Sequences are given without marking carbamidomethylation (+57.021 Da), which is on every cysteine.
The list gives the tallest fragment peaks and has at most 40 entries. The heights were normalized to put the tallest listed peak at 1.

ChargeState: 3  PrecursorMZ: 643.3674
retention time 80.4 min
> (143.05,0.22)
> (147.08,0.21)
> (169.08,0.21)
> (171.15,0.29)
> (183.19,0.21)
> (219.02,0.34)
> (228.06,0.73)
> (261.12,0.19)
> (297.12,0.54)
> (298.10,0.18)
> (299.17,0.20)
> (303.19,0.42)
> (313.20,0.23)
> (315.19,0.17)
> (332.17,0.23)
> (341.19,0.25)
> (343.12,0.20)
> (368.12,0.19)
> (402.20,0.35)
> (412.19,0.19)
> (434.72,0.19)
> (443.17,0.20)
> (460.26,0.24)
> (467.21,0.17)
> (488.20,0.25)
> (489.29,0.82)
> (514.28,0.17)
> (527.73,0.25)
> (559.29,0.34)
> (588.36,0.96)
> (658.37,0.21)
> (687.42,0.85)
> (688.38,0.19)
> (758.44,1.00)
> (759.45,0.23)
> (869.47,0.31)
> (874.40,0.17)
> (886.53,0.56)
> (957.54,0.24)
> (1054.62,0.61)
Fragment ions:
ion	m/z
y1 +K	147.08
y3 +GV	303.19
y4 +V	402.20
y5 +S	489.29
y6 +V	588.36
y7 +V	687.42
y8 +A	758.44
y9 +Q	886.53
y10 +A	957.54
y11 +P	1054.62
y11(2+)	527.73
b3 +AGV	228.06
b4 +L	341.19
b4(2+)	171.15
b5 +F	488.20
b6 +A	559.29
b7 +V	658.37
b9 +TD	874.40
y9-NH3	869.47
a4	313.20
a5	460.26
y7 iso1	688.38
Call: AGVLFAVTDPAQAVVSVGVK
Estimated probability: 0.99
Modifications: none; Explained intensity: 70%; Bonds covered: 15 of 19; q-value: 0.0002; Neutral mass: 1927.080 Da; Residues whose order the peaks leave open: A1-V3, T8-D9, G18-V19

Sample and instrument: Cleavage enzyme: trypsin. Fragmentation mode: HCD. Fragments were measured at unit resolution, so match them within 0.5 m/z.